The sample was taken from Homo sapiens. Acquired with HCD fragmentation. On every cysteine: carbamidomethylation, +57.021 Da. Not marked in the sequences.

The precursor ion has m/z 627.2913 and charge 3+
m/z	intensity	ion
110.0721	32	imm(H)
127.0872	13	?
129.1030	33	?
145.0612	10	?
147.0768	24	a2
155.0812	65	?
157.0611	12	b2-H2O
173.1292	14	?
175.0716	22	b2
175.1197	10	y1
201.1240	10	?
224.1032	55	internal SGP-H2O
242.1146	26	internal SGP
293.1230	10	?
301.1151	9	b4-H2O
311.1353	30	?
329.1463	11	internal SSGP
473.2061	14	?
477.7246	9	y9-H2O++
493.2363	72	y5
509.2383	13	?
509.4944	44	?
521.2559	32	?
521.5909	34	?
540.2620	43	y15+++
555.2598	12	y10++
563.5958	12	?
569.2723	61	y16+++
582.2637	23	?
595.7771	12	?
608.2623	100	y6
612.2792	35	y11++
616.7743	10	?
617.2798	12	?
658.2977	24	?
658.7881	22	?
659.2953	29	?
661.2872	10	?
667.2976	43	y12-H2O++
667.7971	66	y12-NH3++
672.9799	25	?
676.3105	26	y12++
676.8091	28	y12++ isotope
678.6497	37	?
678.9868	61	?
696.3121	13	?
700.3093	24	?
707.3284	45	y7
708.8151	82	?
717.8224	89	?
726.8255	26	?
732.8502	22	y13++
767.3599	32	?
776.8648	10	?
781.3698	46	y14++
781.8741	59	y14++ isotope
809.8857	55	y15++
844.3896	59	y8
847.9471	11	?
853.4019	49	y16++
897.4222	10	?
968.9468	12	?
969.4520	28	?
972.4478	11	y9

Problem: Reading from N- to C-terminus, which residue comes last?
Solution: R = arginine.

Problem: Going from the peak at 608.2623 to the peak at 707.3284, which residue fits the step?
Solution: A gap of 99.0661 fits valine (V), residue mass 99.0684.

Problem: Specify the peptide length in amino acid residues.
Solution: Residues: 18.

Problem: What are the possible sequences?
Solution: SSSGPLQNHQHVDSSSGR, firm, 99%